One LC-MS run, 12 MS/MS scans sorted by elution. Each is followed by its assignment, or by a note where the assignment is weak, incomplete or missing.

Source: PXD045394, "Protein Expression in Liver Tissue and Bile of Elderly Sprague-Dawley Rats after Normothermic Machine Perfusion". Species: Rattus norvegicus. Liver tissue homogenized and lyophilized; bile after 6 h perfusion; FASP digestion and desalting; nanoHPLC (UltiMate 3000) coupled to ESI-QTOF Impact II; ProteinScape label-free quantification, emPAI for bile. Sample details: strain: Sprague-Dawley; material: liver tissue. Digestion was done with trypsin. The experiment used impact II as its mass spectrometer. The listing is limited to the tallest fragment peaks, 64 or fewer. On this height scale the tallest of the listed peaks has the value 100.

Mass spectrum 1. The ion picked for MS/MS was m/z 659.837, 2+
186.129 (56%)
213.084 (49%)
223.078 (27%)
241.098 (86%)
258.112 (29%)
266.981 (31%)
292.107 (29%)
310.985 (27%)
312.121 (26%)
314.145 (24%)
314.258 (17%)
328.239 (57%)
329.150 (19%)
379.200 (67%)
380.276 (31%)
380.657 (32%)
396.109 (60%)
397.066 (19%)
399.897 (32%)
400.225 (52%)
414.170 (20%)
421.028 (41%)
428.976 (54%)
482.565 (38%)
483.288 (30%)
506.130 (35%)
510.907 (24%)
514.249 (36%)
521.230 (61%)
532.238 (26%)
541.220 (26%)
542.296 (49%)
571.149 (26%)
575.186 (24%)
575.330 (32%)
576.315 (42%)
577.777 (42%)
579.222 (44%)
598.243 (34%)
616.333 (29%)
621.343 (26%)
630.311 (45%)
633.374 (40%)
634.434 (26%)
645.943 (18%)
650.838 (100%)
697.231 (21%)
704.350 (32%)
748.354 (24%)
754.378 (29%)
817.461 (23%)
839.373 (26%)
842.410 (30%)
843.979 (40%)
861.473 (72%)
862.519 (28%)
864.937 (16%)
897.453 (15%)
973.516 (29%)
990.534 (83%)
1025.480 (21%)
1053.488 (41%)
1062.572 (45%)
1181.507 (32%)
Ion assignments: 258.112 b(2) | 312.121 b(3)-NH3 | 329.150 b(3) | 379.200 y(3) | 541.220 b(5)-H2O | 575.330 y(5) | 577.777 b(11)-H2O++ | 598.243 b(6)-H2O | 650.838 precursor-H2O++ | 861.473 y(8) | 973.516 y(9)-NH3 | 990.534 y(9)
Sequence: QEAETGKPVTMK (prob. 0.90)
Theoretical neutral mass: 1317.6599 Da | Intensity explained: 24% | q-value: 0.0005

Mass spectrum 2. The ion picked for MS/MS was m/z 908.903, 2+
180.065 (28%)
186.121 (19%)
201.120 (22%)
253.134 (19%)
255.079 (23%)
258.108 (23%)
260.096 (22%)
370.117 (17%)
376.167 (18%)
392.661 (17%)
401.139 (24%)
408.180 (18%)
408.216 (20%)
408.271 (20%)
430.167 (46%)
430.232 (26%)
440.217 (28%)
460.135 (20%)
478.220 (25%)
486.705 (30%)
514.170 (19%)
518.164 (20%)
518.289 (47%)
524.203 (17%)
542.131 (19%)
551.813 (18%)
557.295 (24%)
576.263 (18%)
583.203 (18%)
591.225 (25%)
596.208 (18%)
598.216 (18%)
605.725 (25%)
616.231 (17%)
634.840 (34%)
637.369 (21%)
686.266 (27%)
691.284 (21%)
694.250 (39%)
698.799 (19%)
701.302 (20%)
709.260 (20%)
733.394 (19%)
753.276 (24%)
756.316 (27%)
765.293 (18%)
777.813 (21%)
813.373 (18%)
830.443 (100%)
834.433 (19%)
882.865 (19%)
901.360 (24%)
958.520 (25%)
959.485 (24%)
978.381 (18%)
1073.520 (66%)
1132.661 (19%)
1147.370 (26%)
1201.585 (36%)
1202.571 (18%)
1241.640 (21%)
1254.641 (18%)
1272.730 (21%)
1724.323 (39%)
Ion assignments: 518.289 y(4) | 598.216 b(5)-H2O | 616.231 b(5) | 733.394 y(6) | 830.443 y(7) | 1073.520 y(10) | 1201.585 y(11)
Sequence: EEGNWQDGAPSQEITR (prob. 0.90)
Theoretical neutral mass: 1815.8024 Da | Intensity explained: 19% | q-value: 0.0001 | Taxon: Rattus norvegicus

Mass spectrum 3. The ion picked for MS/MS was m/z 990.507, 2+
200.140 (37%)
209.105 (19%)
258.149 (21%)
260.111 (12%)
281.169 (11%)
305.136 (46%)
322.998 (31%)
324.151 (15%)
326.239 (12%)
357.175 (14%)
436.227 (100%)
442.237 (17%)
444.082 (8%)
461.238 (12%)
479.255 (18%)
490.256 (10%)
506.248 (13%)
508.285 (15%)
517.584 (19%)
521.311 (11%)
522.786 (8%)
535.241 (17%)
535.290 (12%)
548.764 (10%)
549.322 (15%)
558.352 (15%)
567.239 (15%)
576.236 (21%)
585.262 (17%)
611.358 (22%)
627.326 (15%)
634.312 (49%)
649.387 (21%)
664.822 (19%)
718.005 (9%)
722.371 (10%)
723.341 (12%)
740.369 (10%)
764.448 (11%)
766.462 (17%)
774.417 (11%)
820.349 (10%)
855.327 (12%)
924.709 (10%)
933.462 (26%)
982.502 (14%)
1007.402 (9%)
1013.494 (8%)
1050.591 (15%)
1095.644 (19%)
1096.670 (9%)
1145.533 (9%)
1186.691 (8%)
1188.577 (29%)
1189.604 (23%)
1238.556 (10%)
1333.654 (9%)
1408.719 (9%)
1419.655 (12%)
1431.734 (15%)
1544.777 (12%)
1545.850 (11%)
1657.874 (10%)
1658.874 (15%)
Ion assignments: 209.105 b(2) | 305.136 b(3)-H2O | 436.227 b(4) | 506.248 y(4) | 549.322 b(5) | 634.312 y(5) | 774.417 b(8)-H2O | 933.462 y(8) | 1188.577 y(11) | 1431.734 y(14) | 1544.777 y(15) | 1657.874 y(16) | 1658.874 b(17)-H2O
Sequence: HANLLVGSPSALADQTTER (prob. 0.90)
Theoretical neutral mass: 1979.0072 Da | Intensity explained: 33% | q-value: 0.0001

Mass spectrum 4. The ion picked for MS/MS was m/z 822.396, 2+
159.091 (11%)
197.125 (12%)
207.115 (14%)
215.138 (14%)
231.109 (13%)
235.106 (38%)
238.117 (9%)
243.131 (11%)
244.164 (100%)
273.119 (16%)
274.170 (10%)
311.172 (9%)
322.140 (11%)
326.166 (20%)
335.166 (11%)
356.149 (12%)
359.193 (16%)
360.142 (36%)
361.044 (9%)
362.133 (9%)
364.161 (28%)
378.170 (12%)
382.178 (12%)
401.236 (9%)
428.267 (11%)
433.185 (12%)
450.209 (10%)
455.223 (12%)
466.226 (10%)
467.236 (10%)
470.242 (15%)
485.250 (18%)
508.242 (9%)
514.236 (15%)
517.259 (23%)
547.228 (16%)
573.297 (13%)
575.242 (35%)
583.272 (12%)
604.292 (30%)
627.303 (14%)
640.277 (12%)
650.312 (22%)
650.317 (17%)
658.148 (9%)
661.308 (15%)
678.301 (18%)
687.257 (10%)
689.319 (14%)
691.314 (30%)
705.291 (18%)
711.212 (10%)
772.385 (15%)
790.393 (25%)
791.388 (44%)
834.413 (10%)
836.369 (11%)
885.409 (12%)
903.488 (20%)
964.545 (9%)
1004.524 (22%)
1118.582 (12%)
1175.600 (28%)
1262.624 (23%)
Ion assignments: 207.115 a(2) | 215.138 internal TL | 235.106 b(2) | 244.164 y(2) | 273.119 internal GNT | 322.140 internal SFS | 359.193 y(3) | 364.161 b(3)-H2O | 382.178 b(3) | 401.236 internal TLVS | 517.259 y(5) | 604.292 y(6) | 640.277 b(6) | 691.314 y(7) | 772.385 y(8)-H2O | 790.393 y(8) | 903.488 y(9) | 1004.524 y(10) | 1118.582 y(11) | 1175.600 y(12) | 1262.624 y(13)
Sequence: FSFSGNTLVSSSADPK (prob. 0.99)
Theoretical neutral mass: 1642.7839 Da | Intensity explained: 45% | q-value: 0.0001

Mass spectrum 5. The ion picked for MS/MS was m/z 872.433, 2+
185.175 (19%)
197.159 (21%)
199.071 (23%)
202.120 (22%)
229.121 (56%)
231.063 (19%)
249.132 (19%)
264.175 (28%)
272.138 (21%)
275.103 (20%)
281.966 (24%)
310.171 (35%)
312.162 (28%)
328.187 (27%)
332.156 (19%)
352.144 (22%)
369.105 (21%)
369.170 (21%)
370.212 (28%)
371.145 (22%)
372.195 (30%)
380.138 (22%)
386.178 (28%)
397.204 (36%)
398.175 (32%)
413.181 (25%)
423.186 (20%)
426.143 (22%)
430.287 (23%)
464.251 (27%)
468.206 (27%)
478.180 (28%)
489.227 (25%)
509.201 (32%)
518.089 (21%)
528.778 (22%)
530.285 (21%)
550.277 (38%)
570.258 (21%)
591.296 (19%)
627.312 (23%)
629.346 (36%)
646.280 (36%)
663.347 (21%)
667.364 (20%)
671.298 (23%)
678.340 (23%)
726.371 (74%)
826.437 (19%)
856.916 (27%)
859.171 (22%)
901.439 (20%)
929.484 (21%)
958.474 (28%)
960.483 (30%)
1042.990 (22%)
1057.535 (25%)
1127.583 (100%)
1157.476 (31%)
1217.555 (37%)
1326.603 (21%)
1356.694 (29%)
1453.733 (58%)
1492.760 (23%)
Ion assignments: 528.778 y(9)++ | 678.340 y(12)++ | 826.437 y(7) | 1127.583 y(10)
Sequence: GSFPVEAVMMQHAIAR (prob. 0.90)
Theoretical neutral mass: 1742.8596 Da | Intensity explained: 9% | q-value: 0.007 | Taxon: Rattus norvegicus

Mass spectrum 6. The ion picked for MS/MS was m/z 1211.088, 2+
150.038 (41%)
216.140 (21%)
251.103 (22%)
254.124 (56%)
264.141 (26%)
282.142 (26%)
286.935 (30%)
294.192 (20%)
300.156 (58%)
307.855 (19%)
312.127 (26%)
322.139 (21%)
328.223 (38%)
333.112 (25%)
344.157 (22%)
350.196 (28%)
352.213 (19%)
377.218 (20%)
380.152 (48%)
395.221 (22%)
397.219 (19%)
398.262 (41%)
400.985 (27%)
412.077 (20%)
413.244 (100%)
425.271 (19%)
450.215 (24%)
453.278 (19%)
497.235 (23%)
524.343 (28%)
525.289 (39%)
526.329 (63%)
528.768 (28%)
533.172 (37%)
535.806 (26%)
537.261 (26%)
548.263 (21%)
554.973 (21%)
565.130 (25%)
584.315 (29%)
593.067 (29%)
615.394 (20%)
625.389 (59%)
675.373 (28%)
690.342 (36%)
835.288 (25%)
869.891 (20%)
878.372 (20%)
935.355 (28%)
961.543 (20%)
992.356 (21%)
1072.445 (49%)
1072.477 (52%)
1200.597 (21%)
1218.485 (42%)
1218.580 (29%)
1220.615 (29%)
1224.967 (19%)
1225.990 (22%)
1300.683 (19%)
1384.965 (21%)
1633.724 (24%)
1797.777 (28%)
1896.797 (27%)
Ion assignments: 282.142 b(3)-H2O | 300.156 b(3) | 322.139 internal SSF | 328.223 internal TLI | 413.244 b(4) | 524.343 internal PTLIV | 526.329 b(5) | 625.389 b(6) | 1072.477 b(20)-H2O++ | 1200.597 y(11)-H2O | 1218.580 y(11) | 1633.724 y(15)
Sequence: TPTLIVYGDQDPMGSSSFQHLK (prob. 0.90)
Theoretical neutral mass: 2420.1682 Da | Intensity explained: 27% | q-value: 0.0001

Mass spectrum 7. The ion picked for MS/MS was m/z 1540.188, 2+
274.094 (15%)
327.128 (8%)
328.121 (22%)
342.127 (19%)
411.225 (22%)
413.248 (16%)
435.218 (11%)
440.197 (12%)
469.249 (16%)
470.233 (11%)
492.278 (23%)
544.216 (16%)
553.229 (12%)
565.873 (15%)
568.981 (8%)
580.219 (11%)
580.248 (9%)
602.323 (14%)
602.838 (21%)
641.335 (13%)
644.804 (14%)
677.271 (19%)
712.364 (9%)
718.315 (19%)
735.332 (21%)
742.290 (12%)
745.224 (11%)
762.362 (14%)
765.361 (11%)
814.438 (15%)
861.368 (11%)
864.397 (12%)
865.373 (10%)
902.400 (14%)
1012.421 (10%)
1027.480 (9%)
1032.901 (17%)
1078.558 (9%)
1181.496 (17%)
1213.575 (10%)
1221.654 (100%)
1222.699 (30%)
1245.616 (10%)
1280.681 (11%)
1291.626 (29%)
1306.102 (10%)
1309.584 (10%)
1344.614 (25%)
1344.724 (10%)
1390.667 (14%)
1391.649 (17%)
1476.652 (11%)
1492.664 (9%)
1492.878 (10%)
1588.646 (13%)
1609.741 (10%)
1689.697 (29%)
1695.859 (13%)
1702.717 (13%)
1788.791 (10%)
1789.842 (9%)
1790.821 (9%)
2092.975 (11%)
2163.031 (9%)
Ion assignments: 580.219 b(5) | 677.271 b(6) | 1027.480 y(9) | 1306.102 y(24)-H2O++ | 1344.614 y(12) | 1390.667 b(13) | 1788.791 y(16)
Sequence: TFSDEPLEAGMIVTDEPGYYEDGAFGIR (prob. 0.60)

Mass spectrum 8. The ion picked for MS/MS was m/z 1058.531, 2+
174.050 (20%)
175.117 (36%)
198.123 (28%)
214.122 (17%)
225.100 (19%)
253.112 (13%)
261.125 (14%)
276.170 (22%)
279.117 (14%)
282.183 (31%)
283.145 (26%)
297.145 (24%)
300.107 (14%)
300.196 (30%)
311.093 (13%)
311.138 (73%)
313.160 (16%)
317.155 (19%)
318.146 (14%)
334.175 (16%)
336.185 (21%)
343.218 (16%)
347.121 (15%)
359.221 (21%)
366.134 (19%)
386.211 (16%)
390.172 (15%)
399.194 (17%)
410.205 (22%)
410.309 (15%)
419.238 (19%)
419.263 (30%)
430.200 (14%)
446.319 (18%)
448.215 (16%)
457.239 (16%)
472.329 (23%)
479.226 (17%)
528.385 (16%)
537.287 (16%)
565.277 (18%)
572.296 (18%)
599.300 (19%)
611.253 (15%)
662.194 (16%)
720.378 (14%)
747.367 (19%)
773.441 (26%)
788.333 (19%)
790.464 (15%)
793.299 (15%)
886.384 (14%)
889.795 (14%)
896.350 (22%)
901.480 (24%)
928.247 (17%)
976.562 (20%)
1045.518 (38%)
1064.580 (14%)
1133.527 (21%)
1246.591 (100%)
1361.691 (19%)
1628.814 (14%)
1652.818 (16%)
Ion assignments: 175.117 y(1) | 282.183 b(3)-H2O | 300.196 b(3) | 334.175 internal SVF | 410.205 internal VFY | 472.329 y(4) | 901.480 y(8) | 1045.518 y(10) | 1246.591 y(12) | 1652.818 y(15)-NH3
Sequence: LSVFYFLNSGSEANDLALR (prob. 0.90)
Theoretical neutral mass: 2115.0637 Da | Intensity explained: 25% | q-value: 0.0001 | Taxon: Rattus norvegicus

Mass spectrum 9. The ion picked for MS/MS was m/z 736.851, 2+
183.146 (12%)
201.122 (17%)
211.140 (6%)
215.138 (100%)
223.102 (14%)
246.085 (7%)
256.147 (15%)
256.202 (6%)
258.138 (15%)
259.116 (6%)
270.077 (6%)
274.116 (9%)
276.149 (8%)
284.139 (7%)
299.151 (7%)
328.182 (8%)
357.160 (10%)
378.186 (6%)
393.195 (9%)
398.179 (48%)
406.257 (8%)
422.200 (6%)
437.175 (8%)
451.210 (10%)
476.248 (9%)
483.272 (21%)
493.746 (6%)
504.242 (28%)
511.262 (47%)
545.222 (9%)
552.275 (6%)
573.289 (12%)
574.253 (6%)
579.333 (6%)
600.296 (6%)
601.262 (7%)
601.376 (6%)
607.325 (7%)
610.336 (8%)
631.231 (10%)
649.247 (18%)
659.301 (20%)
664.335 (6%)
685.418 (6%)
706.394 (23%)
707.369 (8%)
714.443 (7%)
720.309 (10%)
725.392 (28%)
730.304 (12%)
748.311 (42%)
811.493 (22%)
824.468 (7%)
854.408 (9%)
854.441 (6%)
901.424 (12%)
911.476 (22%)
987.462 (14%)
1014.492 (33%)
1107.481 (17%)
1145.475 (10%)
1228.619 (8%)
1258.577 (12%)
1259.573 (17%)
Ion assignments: 215.138 y(2) | 398.179 internal PWN | 504.242 internal PGSYV | 511.262 internal PWNI | 631.231 b(6)-H2O | 649.247 b(6) | 725.392 y(6) | 730.304 b(7)-H2O | 748.311 b(7) | 824.468 y(7) | 1145.475 b(10) | 1228.619 y(11) | 1258.577 b(11) | 1259.573 b(11) isotope
Sequence: DEPGSYVPWNIPV (prob. 0.90)
Theoretical neutral mass: 1471.6983 Da | Intensity explained: 42% | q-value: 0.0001 | Taxon: Rattus norvegicus

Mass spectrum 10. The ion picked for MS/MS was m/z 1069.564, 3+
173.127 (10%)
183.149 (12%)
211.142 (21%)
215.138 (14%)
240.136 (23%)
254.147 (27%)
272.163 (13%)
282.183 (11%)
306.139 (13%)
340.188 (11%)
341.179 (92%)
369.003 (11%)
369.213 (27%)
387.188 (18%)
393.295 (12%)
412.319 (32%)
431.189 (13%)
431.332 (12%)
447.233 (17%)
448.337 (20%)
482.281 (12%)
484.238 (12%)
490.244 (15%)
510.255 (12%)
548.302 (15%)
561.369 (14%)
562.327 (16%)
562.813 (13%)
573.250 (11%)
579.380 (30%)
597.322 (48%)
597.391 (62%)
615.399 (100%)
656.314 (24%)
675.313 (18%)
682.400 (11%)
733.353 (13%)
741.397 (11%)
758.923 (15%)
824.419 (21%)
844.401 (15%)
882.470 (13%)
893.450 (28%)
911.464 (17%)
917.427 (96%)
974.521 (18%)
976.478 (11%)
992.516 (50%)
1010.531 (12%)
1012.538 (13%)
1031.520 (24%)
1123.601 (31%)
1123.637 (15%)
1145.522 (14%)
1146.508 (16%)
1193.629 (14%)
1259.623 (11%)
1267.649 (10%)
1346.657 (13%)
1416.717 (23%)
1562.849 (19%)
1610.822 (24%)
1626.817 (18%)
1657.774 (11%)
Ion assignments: 369.213 internal PIAS | 447.233 b(8)-H2O++ | 490.244 y(4) | 597.322 internal PIASID | 733.353 y(6) | 741.397 b(14)++ | 824.419 b(7) | 893.450 b(8)-H2O | 911.464 b(8) | 917.427 y(8) | 992.516 b(9)-H2O | 1010.531 b(9) | 1123.601 b(10) | 1145.522 y(10) | 1267.649 b(12) | 1416.717 b(27)++ | 1562.849 b(15)-H2O | 1626.817 y(15)
Sequence: EPFHSILSVLSGLTVPIASIDIPSGWDVEK (prob. 0.90)
Theoretical neutral mass: 3205.6911 Da | Intensity explained: 34% | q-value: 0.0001

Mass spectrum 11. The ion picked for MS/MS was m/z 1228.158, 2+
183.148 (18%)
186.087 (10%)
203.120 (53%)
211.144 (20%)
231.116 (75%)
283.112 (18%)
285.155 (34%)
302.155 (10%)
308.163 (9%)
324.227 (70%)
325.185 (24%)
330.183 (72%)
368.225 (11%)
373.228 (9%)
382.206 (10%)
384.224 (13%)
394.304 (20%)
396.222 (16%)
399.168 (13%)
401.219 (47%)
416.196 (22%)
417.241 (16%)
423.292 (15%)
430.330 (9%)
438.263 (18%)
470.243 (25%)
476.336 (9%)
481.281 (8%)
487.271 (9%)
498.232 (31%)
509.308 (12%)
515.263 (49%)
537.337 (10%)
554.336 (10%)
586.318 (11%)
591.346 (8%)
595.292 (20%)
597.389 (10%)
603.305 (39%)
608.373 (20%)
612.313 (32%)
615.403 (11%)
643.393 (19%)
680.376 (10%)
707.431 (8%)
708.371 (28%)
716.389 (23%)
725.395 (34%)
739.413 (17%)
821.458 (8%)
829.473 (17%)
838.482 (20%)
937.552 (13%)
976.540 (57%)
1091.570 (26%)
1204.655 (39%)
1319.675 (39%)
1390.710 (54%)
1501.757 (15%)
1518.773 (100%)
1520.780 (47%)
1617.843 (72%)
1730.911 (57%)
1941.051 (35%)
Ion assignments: 183.148 internal PI-CO | 186.087 internal AN | 203.120 a(2) | 211.144 internal PI | 231.116 b(2) | 285.155 internal VAN | 324.227 internal PIL | 325.185 internal NPI | 330.183 b(3) | 382.206 internal VANP | 384.224 internal VVAN | 396.222 internal ANPI | 401.219 b(4) | 417.241 y(3) | 423.292 internal PILV | 498.232 b(5)-NH3 | 515.263 b(5) | 595.292 b(6)-NH3 | 603.305 y(5) | 612.313 b(6) | 708.371 b(7)-NH3 | 716.389 y(6) | 725.395 b(7) | 821.458 b(8)-NH3 | 829.473 y(7) | 838.482 b(8) | 937.552 b(9) | 976.540 y(8) | 1091.570 y(9) | 1204.655 y(10) | 1319.675 y(11) | 1390.710 y(12) | 1501.757 y(13)-NH3 | 1518.773 y(13) | 1617.843 y(14) | 1730.911 y(15) | 1941.051 y(17)
Sequence: MVVANPILVQADIDFLLGELER (prob. 0.99)
Theoretical neutral mass: 2454.3192 Da | Intensity explained: 77% | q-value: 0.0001 | Taxon: Rattus norvegicus

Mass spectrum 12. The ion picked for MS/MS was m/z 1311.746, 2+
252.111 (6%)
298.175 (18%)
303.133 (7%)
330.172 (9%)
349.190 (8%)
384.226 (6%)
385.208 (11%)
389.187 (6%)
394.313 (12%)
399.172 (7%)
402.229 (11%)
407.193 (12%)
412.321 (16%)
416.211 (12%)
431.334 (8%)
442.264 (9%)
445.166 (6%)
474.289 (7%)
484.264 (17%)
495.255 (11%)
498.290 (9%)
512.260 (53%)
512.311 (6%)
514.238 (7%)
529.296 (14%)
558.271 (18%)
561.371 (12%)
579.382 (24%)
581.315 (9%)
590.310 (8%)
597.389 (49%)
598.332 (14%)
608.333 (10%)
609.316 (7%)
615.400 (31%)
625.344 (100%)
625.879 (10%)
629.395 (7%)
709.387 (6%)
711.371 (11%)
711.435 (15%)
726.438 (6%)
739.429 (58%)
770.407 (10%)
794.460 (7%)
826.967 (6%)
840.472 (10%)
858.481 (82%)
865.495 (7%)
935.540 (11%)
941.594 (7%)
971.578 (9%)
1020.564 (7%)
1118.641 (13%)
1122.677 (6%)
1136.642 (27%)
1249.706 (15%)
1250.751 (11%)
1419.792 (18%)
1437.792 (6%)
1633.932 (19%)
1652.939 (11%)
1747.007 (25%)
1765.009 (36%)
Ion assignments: 252.111 b(2) | 298.175 internal PLS | 385.208 internal PLSS | 399.172 b(3) | 416.211 internal LSSQ | 442.264 internal SQLI | 474.289 y(4) | 484.264 a(4) | 512.260 b(4) | 625.344 b(5) | 840.472 y(8)-H2O | 858.481 y(8) | 971.578 y(9) | 1020.564 b(9)-NH3 | 1118.641 b(10)-H2O | 1136.642 b(10) | 1249.706 b(11) | 1419.792 b(13)-H2O | 1437.792 b(13) | 1633.932 b(15)-H2O | 1747.007 b(16)-H2O | 1765.009 b(16)
Sequence: HNFILPTLTVLSTLTLPLSSQLIT (prob. 0.90)
Theoretical neutral mass: 2621.5044 Da | Intensity explained: 50% | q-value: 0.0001